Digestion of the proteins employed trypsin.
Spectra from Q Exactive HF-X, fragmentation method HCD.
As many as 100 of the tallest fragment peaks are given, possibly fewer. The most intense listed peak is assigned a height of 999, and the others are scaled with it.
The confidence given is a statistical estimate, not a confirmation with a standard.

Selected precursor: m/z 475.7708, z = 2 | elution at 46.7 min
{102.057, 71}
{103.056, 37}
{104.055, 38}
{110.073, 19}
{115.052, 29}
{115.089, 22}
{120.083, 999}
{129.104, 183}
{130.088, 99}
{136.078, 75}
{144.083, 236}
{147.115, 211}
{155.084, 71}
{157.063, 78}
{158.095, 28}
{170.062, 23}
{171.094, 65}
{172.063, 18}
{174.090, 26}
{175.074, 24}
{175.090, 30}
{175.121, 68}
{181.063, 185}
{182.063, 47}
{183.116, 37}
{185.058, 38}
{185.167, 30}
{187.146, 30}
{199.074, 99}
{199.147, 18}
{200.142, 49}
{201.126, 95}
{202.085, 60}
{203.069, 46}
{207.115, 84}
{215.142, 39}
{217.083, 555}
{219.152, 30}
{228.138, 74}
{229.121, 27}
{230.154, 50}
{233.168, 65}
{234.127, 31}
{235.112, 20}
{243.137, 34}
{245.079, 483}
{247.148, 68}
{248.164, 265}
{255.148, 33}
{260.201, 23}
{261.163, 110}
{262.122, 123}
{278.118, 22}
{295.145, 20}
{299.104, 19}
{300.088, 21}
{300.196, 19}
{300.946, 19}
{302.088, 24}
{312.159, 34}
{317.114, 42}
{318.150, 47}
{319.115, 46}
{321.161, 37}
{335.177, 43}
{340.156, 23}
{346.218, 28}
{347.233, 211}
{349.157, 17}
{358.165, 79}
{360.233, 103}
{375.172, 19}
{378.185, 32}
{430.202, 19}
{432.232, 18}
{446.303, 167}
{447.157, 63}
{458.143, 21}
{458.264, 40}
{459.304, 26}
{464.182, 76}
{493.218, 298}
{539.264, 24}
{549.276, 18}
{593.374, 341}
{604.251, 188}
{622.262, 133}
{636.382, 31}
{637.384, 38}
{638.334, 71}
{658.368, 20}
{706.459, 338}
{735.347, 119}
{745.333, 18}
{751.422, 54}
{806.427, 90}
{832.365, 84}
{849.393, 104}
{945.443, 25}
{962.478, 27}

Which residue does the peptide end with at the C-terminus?
Lysine, symbol K.

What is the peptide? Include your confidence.
DELFVVTK (99%)

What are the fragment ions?
120.083 → immonium F
217.083 → a2
245.079 → b2
593.374 → y5
706.459 → y6
248.164 → y2
147.115 → y1
347.233 → y3
129.104 → y1-H2O
446.303 → y4
261.163 → int LF
360.233 → int LFV
130.088 → y1-NH3
201.126 → int VT
358.165 → b3
102.057 → immonium E
247.148 → int FV
233.168 → int LF-CO
230.154 → y2-H2O
215.142 → y4-NH3(2+)
183.116 → int VT-H2O
243.137 → int EL
219.152 → int FV-CO
346.218 → int FVV
459.304 → int LFVV
340.156 → b3-H2O
300.196 → int VVT
199.147 → int VV

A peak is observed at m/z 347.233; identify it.
m/z 347.233 is due to y3, that is, the last 3 residues (VTK), charge 1+.